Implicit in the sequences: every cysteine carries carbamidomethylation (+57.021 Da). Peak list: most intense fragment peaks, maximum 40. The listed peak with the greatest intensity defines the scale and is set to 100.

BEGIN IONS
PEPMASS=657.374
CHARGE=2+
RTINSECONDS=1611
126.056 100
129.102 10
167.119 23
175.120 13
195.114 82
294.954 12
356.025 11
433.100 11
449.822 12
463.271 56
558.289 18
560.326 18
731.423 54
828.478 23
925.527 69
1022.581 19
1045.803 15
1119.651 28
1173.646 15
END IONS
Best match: PPPPPPPPPPAPR (99%)
Calculated mass: 1312.7292 Da; Bond coverage: 6 of 12; Measured neutral mass: 1312.733 Da; Residues whose order the peaks leave open: P7-P12
Peak labels: a2 = 167.119 | y1 = 175.120 | b2 = 195.114 | y9(2+) = 463.271 | y11(2+) = 560.326 | y7 = 731.423 | y8 = 828.478 | y9 = 925.527 | y10 = 1022.581 | y11 = 1119.651

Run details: Source species: Homo sapiens. For these spectra the fragmentation method was HCD.